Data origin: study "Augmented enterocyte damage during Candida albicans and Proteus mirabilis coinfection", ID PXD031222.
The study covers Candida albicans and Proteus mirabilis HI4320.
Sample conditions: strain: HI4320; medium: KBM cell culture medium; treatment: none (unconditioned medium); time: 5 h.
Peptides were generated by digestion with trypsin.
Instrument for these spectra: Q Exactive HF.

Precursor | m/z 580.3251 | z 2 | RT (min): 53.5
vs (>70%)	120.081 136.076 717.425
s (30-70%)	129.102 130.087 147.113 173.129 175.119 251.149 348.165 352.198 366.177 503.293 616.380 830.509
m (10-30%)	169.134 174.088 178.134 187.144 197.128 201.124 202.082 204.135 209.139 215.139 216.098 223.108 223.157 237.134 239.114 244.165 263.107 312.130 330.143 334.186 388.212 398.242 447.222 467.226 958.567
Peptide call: NSQLTLSLQR
Posterior probability: 0.99
PTMs: none
Formula: C48H86N16O17
Monoisotopic mass: 1158.6357 Da
Mass error: -0.0 ppm
Matched intensity: 27%
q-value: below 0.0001
Protein: Metal resistance protein (PMI0439, B4EV20)
Residues: 182-191
Observed mass: 1158.636 Da
Residues the ladder does not order: N1-S2, S7-Q9
Peak annotations: a2 at 174.088, y1 at 175.119, b2 at 202.082, b3-H2O at 312.130, b3 at 330.143, y4 at 503.293, y5 at 616.380, y6 at 717.425, y7 at 830.509, y8 at 958.567